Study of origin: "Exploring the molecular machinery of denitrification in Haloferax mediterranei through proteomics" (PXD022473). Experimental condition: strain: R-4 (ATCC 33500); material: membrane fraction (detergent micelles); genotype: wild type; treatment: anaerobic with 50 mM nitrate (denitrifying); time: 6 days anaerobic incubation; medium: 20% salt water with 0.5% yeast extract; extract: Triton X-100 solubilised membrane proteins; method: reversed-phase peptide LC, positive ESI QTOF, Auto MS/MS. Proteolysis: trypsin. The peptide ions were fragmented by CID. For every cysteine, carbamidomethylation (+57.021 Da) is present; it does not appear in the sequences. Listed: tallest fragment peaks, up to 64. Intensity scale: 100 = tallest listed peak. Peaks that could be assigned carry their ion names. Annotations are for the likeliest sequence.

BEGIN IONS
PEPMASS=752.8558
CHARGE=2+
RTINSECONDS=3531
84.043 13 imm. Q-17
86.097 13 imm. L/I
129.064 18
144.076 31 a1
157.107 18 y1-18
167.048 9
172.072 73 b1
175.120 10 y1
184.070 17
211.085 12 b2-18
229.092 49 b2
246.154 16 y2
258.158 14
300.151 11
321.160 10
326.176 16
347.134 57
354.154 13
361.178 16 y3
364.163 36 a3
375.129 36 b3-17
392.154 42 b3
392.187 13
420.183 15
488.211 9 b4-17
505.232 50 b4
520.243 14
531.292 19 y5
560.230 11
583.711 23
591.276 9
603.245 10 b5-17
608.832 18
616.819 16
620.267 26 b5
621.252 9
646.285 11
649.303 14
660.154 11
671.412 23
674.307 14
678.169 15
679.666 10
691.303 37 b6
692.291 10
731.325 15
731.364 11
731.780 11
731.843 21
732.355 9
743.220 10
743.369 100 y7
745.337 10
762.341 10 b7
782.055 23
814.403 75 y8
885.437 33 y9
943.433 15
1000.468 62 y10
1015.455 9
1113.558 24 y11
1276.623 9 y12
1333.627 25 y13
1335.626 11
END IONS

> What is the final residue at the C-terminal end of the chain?
Arginine, i.e. R.

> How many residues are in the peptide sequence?
Its length is 14 residues.

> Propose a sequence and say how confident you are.
[+43.0058]-QGYLDAAPDGIDAR
Posterior probability: 90%
Lower-ranked matches: none found

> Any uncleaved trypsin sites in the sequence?
No.

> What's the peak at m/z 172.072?
The ion at m/z 172.072 is b1, corresponding to the first residue (Q), charge 1+.

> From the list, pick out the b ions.
b1, b2, b3, b4, b5, b6 and b7.

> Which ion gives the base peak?
The ion at m/z 743.369 is y7, corresponding to the last 7 residues (PDGIDAR), charge 1+.